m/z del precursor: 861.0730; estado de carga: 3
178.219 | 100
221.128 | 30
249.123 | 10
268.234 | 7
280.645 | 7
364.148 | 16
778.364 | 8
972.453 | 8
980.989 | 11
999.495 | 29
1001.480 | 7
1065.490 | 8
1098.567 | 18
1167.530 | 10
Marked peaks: {"221.13": "a2", "249.12": "b2", "364.15": "b3", "980.99": "y17²⁺", "999.50": "y10", "1065.49": "y19-NH3²⁺", "1098.57": "y11"}
Leading candidate: TFDAGEFTGWEK[+114.0429]VGSGGFGQVYK
Assignment confidence: 60%

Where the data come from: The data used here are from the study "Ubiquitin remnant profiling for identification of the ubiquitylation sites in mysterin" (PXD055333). The biological material was derived from Homo sapiens. Sample conditions: strain: HEK293T; material: cells; genotype: mysterin RING finger mutant (H4014N) overexpression; extract: K-ε-GG ubiquitin remnant peptide enrichment. The peptides result from digestion with trypsin. Instrument: Orbitrap Fusion Lumos; fragmentation: HCD.